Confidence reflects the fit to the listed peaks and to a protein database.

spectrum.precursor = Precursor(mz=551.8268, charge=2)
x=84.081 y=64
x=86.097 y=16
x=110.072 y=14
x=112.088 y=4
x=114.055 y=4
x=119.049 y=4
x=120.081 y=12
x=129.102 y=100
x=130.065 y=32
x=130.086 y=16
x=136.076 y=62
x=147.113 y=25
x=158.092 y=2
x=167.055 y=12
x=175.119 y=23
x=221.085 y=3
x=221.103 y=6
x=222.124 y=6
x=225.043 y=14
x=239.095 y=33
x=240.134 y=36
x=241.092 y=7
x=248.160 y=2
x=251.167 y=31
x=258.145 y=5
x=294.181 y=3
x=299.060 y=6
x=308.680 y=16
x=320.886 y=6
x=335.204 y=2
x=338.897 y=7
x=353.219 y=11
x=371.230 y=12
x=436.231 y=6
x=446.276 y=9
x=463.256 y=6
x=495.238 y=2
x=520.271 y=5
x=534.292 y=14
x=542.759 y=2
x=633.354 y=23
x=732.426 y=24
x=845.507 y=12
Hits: {"EKIVVAGGTTK": "99%"}
Mods: none; Molecular formula: C48H87N13O16; Monoisotopic mass: 1101.6394 Da; Precursor neutral mass: 1101.639 Da; Residues the ladder does not order: E1-K2, G7-T9
Identified fragments: y1 147.113, y2 248.160, y5 463.256, y6 534.292, y7 633.354, y8 732.426, y9 845.507, b2 258.145, b3 371.230, y1-H2O 129.102, y1-NH3 130.086, b2-H2O 240.134, b3-H2O 353.219, immonium K-NH3 84.081, immonium L/I 86.097

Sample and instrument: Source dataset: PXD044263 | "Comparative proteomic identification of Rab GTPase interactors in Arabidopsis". The specimen is from Arabidopsis thaliana. Sample details: strain: Col-0; material: roots; treatment: naphthyl acetic acid; dose: 5 µM; time: 3 days after treatment (17 days growth); medium: 0.3x Murashige and Skoog, 1% sucrose, liquid; extract: anti-GFP co-immunoprecipitation of crosslinked microsomes. Cleavage enzyme: trypsin. The data come from Q Exactive.